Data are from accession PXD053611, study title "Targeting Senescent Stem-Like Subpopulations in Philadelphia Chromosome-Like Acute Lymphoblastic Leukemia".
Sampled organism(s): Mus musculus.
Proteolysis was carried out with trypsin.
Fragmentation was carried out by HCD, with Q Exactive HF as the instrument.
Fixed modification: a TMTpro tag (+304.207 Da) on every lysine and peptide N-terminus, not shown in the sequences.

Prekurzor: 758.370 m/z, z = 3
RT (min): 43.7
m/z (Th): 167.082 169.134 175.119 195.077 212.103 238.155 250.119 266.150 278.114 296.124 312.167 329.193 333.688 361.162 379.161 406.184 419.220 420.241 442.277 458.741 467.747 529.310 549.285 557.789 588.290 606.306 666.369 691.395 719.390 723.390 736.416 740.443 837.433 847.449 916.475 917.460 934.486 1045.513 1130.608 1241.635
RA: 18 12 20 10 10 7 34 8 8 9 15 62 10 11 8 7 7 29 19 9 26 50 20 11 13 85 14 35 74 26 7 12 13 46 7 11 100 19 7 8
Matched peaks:
175.119 → y1+
212.103 → PN internal
312.167 → y3-NH3+
329.193 → y3+
333.688 → y6++
406.184 → PNGH internal
419.220 → y8++
420.241 → b1+
442.277 → y4+
458.741 → y9-H2O++
467.747 → y9++
529.310 → y5+
549.285 → b2+
588.290 → b3-H2O+
606.306 → b3+
666.369 → y6+
691.395 → a4+
719.390 → b4+
723.390 → y7+
837.433 → y8+
847.449 → b5+
916.475 → y9-H2O+
917.460 → y9-NH3+
934.486 → y9+
1045.513 → b7-H3PO4+
1130.608 → y11+
1241.635 → b9-H3PO4+
Possible identities:
#1 DEGIQES(+79.97)PVPNGHSLPGR (prob. 0.99)
Modifications: phosphorylation on S7
Calculated mass: 2272.0810 Da
Matched intensity: 83%
Precursor neutral mass: 2272.088 Da
Order not shown by the fragments: E6-S7, P8-V9, P16-G17